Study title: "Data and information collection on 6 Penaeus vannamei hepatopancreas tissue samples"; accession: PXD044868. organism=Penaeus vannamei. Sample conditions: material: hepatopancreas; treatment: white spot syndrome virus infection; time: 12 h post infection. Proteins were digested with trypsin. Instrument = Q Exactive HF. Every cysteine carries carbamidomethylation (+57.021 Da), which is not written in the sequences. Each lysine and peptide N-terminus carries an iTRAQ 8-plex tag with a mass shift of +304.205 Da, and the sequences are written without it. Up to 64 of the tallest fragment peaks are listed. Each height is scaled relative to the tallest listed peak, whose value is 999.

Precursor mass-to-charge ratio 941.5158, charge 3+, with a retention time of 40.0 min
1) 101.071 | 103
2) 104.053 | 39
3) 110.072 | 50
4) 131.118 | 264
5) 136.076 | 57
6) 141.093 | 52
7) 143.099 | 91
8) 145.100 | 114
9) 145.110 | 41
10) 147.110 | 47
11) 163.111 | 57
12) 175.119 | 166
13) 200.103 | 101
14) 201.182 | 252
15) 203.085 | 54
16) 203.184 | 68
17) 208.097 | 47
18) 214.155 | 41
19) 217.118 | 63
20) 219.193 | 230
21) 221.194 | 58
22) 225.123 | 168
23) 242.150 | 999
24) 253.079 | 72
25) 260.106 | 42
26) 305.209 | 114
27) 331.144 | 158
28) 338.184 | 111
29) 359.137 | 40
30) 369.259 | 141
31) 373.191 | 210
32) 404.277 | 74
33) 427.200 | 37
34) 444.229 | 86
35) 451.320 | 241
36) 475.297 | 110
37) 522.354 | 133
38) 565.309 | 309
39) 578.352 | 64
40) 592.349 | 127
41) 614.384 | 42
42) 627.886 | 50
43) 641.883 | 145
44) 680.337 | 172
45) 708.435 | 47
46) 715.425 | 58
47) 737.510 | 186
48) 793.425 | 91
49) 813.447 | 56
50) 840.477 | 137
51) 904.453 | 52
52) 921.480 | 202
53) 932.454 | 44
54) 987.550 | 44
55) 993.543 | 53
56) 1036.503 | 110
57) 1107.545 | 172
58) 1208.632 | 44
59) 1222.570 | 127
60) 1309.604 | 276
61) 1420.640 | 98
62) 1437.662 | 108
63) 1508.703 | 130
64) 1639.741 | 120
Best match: KPDSFVFGQSGAGNNWAK
Match confidence: near certain, 99%
Could also be: n/a
Modifications: only the fixed ones; Molecular formula: C107[13C]21H196N33[15N]3O35; Theoretical neutral mass: 2821.5279 Da; Intensity explained: 18%; Cleavages seen: 10 of 17; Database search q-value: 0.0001; Termini: one end was not made by the enzyme
Peak annotations: 101.071 = Q immonium | 369.259 = b1^2 | 451.320 = y1 | 475.297 = b3^2 | 522.354 = y2 | 592.349 = b5^2 | 641.883 = b6^2 | 708.435 = y3 | 715.425 = b7^2 | 737.510 = b1 | 993.543 = y6 | 1208.632 = y9